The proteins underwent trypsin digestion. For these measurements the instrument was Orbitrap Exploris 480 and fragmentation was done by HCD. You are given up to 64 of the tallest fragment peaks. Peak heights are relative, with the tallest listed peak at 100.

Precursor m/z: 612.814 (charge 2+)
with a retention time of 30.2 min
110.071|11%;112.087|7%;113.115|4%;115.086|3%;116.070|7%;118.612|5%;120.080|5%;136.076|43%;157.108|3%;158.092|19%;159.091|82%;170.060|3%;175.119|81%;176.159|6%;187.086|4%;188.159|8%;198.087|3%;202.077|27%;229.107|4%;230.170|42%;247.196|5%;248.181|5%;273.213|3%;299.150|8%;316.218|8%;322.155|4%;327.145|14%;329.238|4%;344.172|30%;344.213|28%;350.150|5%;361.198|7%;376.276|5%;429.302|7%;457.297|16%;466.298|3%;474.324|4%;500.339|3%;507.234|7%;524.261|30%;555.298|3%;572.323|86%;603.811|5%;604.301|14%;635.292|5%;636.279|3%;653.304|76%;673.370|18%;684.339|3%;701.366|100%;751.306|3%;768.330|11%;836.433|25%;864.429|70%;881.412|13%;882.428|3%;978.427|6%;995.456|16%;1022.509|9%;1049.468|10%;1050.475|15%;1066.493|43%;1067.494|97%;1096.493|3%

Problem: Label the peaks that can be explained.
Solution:
175.119 → y1 +R
361.198 → y2 +W
524.261 → y3 +Y
653.304 → y4 +E
768.330 → y5 +D
881.412 → y6 +L
344.213 → b1 +(tmt)-N
457.297 → b2 +L
572.323 → b3 +D
701.366 → b4 +E
864.429 → b5 +Y
157.108 → y1-H2O
158.092 → y1-NH3
344.172 → y2-NH3
507.234 → y3-NH3
635.292 → y4-H2O
636.279 → y4-NH3
751.306 → y5-NH3
555.298 → b3-NH3
684.339 → b4-NH3
316.218 → a1
429.302 → a2
673.370 → a4
836.433 → a5
603.811 → p-H2O^2
604.301 → p-NH3^2
322.155 → int. YW-CO
350.150 → int. YW
112.087 → imm R-NH3
136.076 → imm Y
159.091 → imm W
230.170 → whole tag

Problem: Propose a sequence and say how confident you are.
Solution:
* (tmt)-NLDEYWR	99%

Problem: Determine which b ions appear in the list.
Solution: b1, b2, b3, b4 and b5.

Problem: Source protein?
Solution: SDR family NAD(P)-dependent oxidoreductase (EU348_06880, A0A411DKQ0, Chryseobacterium indologenes), residues 658 to 664.